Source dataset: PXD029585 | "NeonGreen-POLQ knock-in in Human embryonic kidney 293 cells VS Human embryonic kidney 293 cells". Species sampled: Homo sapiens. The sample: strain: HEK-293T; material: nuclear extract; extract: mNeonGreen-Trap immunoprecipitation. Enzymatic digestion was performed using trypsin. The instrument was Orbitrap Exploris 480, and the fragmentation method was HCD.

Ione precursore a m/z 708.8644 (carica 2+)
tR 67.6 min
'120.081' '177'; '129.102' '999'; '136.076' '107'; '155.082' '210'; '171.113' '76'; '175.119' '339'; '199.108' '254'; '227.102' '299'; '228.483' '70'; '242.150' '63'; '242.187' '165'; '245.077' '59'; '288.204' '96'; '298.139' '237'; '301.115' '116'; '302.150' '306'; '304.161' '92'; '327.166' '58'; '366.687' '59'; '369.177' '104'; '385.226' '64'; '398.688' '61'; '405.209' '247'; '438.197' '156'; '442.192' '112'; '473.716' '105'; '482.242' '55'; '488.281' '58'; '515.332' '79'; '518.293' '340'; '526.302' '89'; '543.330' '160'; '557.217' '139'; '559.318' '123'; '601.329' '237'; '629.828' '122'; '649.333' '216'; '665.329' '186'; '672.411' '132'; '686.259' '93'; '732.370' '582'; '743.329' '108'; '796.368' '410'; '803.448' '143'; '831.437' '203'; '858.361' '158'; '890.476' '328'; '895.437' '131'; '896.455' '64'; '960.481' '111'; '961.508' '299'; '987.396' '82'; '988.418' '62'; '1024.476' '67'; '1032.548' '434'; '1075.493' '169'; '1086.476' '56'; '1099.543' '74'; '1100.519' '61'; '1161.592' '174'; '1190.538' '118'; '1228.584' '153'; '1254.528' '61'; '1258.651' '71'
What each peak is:
y1: 175.119
y2: 288.204
y4: 488.281
y5: 559.318
y6: 672.411
y7: 803.448
y8: 890.476
y9: 961.508
y10: 1032.548
y11: 1161.592
y12: 1258.651
y12(2+): 629.828
b5-18: 438.197
internal-APE: 298.139
internal-APEA: 369.177
Best hit: SAPEAASMLAAELR (prob. 99%)
Formula: C59H101N17O21S
Calculated monoisotopic mass: 1415.7079 Da
Precursor mass error: +4.5 ppm
Bond coverage: 11 of 13
From protein: Scavenger receptor class F member 2 (SCARF2, Q96GP6)
Species: Homo sapiens
Precursor neutral mass: 1415.714 Da
Order not fixed by the main ion series: S1-A2, A11-E12
Probably co-isolated: KLPGFPTQDDEVMM[+15.9949]LTER [z=3] - b2 242.187, y2 304.161, y3 405.209, y4 518.293, b5 543.330, y5 665.329, y6 796.368, y7 895.437, y8 1024.476, b10 1099.543, b11 1228.584, y10 1254.528